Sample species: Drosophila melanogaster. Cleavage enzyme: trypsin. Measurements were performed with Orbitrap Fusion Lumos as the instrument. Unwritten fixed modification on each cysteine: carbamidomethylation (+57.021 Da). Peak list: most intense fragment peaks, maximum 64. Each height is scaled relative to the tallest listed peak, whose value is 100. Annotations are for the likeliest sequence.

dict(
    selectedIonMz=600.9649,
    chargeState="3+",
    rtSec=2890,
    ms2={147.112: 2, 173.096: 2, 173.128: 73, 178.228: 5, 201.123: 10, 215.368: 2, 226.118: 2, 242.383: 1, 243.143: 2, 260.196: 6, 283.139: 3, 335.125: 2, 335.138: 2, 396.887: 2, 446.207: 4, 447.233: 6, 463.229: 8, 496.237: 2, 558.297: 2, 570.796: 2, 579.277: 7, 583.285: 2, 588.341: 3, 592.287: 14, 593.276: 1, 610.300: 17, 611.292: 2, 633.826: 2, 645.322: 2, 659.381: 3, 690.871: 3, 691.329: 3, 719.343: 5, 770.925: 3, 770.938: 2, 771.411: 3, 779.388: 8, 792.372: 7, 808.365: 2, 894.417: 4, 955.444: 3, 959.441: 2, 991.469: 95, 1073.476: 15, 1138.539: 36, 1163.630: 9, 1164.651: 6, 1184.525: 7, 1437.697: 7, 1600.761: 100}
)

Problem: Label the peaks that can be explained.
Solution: [(147.112, "y1 +K"), (260.196, "y2 +L"), (779.388, "y6"), (894.417, "y7 +D"), (991.469, "y8 +P"), (496.237, "y8(2+)"), (1138.539, "y9 +F"), (633.826, "y10(2+) +K"), (1437.697, "y12 +GN"), (719.343, "y12(2+)"), (1600.761, "y13 +Y"), (201.123, "b2 +SI"), (792.372, "y13-NH3(2+)"), (173.128, "a2"), (243.143, "internal NK"), (447.233, "internal GNKF"), (463.229, "internal YGNK")]

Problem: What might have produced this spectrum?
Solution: SIYGNKFPDENFELK 99%